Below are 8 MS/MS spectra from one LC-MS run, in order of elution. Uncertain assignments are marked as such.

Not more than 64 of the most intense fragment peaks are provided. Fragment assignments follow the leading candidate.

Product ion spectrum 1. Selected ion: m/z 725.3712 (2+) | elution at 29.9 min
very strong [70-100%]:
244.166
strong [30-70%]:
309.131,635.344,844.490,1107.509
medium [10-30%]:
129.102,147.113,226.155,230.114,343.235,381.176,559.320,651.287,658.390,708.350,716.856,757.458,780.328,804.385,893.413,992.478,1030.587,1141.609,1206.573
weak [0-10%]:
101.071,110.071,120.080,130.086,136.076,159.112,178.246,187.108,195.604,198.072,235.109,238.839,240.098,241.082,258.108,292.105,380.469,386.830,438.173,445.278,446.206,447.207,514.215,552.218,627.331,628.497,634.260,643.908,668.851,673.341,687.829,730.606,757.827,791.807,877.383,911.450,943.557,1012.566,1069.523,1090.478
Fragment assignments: 147.113 is y1; 244.166 is y2; 343.235 is y3; 1012.566 is y9; 1141.609 is y10; 309.131 is b2; 438.173 is b3; 552.218 is b4; 651.287 is b5; 780.328 is b6; 893.413 is b7; 447.207 is b7++; 992.478 is b8; 1107.509 is b9; 1206.573 is b10; 129.102 is y1-H2O; 130.086 is y1-NH3; 226.155 is y2-H2O; 292.105 is b2-NH3; 634.260 is b5-NH3; 1090.478 is b9-NH3; 716.856 is prec-NH3++; 110.071 is imm(H)
Candidate: NH[+57.0215]ENVELVDVPK
Assignment confidence: leaning, 70%
Other possibilities: something else (doubtful, 30%)

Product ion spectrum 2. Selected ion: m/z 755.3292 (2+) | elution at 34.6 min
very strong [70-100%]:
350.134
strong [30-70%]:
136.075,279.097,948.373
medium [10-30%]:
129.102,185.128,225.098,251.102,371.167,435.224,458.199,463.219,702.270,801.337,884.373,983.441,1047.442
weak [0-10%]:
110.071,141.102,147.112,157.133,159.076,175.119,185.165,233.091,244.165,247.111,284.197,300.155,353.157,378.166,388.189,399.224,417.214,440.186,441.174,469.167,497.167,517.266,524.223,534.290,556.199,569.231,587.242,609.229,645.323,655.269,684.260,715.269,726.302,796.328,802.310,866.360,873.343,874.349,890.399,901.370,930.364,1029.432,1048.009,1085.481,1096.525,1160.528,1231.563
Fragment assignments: 371.167 is y4; 458.199 is y5; 587.242 is y6; 702.270 is y7; 801.337 is y8; 948.373 is y9; 1047.442 is y10; 524.223 is y10++; 1160.528 is y11; 1231.563 is y12; 279.097 is b2; 350.134 is b3; 463.219 is b4; 353.157 is y4-H2O; 440.186 is y5-H2O; 569.231 is y6-H2O; 684.260 is y7-H2O; 884.373 is y9-CH4SO; 930.364 is y9-H2O; 983.441 is y10-CH4SO; 1029.432 is y10-H2O; 1096.525 is y11-CH4SO; 645.323 is b6-CH4SO; 251.102 is a2; 435.224 is a4; 157.133 is internal AL-CO; 159.076 is internal SA; 185.128 is internal AL; 225.098 is internal SH; 247.111 is internal VM[+15.9949]; 284.197 is internal ALV; 300.155 is internal DAL; 399.224 is internal DALV; 441.174 is internal ESHS; 469.167 is internal DESH; 110.071 is imm(H); 136.075 is imm(Y)
Candidate: YDALVM[+15.9949]VDESHSAG
Assignment confidence: confident, 99%
Molecular formula: C63H96N16O25S | Bond coverage: 9 of 13

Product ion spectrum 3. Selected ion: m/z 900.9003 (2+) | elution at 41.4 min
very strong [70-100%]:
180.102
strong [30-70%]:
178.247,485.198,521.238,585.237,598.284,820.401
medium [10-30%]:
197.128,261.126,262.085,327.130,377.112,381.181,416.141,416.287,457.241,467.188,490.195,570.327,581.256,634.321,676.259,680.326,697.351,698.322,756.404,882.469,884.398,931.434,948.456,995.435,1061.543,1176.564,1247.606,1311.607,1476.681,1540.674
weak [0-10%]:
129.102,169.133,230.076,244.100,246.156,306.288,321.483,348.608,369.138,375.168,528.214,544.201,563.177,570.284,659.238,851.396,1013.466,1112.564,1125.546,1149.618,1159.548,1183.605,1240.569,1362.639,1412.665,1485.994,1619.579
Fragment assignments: 528.214 is y4; 585.237 is y5; 698.322 is y6; 884.398 is y7; 1125.546 is y9; 1240.569 is y10; 1311.607 is y11; 1540.674 is y13; 261.126 is b2; 375.168 is b3; 490.195 is b4; 676.259 is b6; 129.102 is y1-H2O; 995.435 is y8-NH3; 197.128 is b2-CH4SO; 544.201 is b5-NH3; 659.238 is b6-NH3; 377.112 is internal M[+15.9949]ND; 416.141 is internal NDAD
Candidate: LM[+15.9949]NDADLQWLGMM[+31.9898]SK
Assignment confidence: tentative, 60%
Other possibilities: LM[+15.9949]NDADLQWLGM[+31.9898]MSK (doubtful, 30%)
The fragments leave the site open.

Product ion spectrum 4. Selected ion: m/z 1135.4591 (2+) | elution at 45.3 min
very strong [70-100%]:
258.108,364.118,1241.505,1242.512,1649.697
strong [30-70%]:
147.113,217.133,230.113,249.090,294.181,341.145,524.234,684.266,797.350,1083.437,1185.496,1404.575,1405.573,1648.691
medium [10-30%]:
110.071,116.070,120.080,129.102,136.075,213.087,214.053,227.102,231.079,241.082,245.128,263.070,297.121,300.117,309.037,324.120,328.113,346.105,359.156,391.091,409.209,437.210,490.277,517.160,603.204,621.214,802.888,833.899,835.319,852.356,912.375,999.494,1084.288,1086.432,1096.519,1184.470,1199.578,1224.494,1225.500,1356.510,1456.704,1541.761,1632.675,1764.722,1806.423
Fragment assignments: 147.113 is y1; 294.181 is y2; 409.209 is y3; 524.234 is y4; 684.266 is y5; 797.350 is y6; 912.375 is y7; 1242.512 is y11; 1405.573 is y12; 1649.697 is y14; 1764.722 is y15; 258.108 is b2; 359.156 is b3; 621.214 is b5; 129.102 is y1-H2O; 1224.494 is y11-H2O; 1632.675 is y14-NH3; 241.082 is b2-NH3; 341.145 is b3-H2O; 603.204 is b5-H2O; 1225.500 is b11-H2O; 230.113 is a2; 213.087 is internal DP; 217.133 is internal PF-CO; 231.079 is internal TM[+15.9949]-H2O; 245.128 is internal PF; 249.090 is internal TM[+15.9949]; 263.070 is internal M[+15.9949]D; 346.105 is internal TM[+15.9949]D-H2O; 364.118 is internal TM[+15.9949]D; 391.091 is internal C[+57.0215]DD; 120.080 is imm(F); 136.075 is imm(Y)
Candidate: NE[+14.0157]TM[+15.9949]DPFYGTGDDIC[+57.0215]DDFK
Assignment confidence: fairly confident, 90%
Molecular formula: C96H136N22O38S2 | Bond coverage: 13 of 18

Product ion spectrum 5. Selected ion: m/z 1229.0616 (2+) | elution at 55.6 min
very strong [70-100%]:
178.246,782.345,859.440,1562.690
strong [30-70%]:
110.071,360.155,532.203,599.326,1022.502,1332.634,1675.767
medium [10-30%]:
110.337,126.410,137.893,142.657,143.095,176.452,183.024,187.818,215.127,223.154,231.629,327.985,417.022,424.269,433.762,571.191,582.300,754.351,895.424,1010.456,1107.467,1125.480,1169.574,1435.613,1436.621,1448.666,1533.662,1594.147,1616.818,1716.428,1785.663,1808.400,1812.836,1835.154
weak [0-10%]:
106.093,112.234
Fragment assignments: 599.326 is y6; 859.440 is y8; 1022.502 is y9; 1169.574 is y10; 1332.634 is y11; 1562.690 is y13; 1675.767 is y14; 1812.836 is y15; 360.155 is b3; 532.203 is b5; 782.345 is b7; 895.424 is b8; 1010.456 is b9; 1125.480 is b10; 1435.613 is b12; 582.300 is y6-NH3; 1107.467 is b10-H2O; 754.351 is a7; 110.071 is imm(H); 1436.621 is b12 isotope
Candidate: YD[-18.0106]VDGLHIDDYFYPYPAAGQR
Assignment confidence: leaning, 75%
Other possibilities: YDVD[-18.0106]GLHIDDYFYPYPAAGQR (doubtful, 10%); something else (doubtful, 15%)
The fragments leave the site open.

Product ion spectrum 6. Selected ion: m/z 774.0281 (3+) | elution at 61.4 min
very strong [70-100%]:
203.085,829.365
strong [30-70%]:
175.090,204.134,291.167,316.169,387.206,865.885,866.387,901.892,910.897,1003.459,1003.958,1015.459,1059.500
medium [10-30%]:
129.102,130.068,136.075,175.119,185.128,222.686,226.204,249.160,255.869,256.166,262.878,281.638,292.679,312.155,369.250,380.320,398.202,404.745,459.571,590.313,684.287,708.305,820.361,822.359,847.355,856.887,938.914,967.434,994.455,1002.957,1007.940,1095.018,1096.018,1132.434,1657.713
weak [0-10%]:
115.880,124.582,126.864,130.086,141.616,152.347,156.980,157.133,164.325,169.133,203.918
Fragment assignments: 204.134 is y2; 291.167 is y3; 590.313 is y6; 1657.713 is y15; 829.365 is y15++; 910.897 is y16++; 967.434 is y17++; 1002.957 is y18++; 1059.500 is y19++; 1095.018 is y20++; 203.085 is b2; 316.169 is b3; 387.206 is b4; 129.102 is y1-H2O; 130.086 is y1-NH3; 820.361 is y15-H2O++; 901.892 is y16-H2O++; 175.090 is a2; 157.133 is internal AL-CO; 185.128 is internal AL; 256.166 is internal ALA; 369.250 is internal ALAL; 136.075 is imm(Y); 1003.459 is y18++ isotope; 1003.958 is y18++ 2nd isotope
Candidate: MALALYPVSMQQIMDIADSGK + a calcium ion in place of two protons (+37.947 Da) (site open)
Assignment confidence: tentative, 40%
Other possibilities: something else (tentative, 60%)

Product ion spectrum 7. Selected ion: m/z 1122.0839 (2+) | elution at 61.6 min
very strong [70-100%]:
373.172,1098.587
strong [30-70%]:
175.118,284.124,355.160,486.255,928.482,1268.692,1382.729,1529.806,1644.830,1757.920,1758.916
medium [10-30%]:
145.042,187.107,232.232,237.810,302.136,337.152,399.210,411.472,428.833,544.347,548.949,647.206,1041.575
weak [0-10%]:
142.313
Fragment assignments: 175.118 is y1; 399.210 is y3; 928.482 is y8; 1041.575 is y9; 1098.587 is y10; 1268.692 is y12; 1382.729 is y13; 1529.806 is y14; 1644.830 is y15; 1757.920 is y16; 302.136 is b3; 373.172 is b4; 486.255 is b5; 284.124 is b3-H2O; 355.160 is b4-H2O; 187.107 is a2; 1758.916 is y16 isotope
Candidate: [+42.0106]-TASAILDFNGIGLSLSEISHR
Assignment confidence: fairly confident, 85%
Other possibilities: something else (doubtful, 15%)
Molecular formula: C98H159N27O33 | Bond coverage: 12 of 20

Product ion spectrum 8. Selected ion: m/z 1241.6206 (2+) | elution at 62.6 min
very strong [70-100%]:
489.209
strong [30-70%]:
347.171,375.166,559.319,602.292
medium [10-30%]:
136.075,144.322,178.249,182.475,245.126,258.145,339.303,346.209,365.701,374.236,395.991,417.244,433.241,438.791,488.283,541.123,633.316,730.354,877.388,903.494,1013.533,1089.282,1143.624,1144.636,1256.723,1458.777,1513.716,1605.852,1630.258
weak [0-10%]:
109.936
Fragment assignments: 346.209 is y3; 417.244 is y4; 488.283 is y5; 559.319 is y6; 1143.624 is y11; 1256.723 is y12; 1458.777 is y14; 1605.852 is y15; 375.166 is b4; 489.209 is b5; 602.292 is b6; 730.354 is b7; 877.388 is b8; 258.145 is y2-NH3; 1013.533 is y10-NH3; 347.171 is a4; 136.075 is imm(Y); 1144.636 is y11 isotope
Candidate: [+26.0157]-AGGYNIQM[+15.9949]FSDILQTEIAAAAQK
Assignment confidence: fairly confident, 90%
Bond coverage: 12 of 22

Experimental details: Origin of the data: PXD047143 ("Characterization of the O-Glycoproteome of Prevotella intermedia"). The sample originates from Prevotella intermedia ATCC 25611 = DSM 20706. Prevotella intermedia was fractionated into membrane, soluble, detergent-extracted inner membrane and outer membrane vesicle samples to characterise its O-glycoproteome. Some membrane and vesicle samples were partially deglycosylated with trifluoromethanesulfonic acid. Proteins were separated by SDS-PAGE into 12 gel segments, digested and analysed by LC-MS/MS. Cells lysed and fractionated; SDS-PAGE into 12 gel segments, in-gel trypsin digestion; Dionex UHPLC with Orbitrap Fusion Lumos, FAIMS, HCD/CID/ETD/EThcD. The sample: strain: ATCC 25611. The proteins underwent trypsin digestion. Analysis was carried out on Orbitrap Fusion Lumos.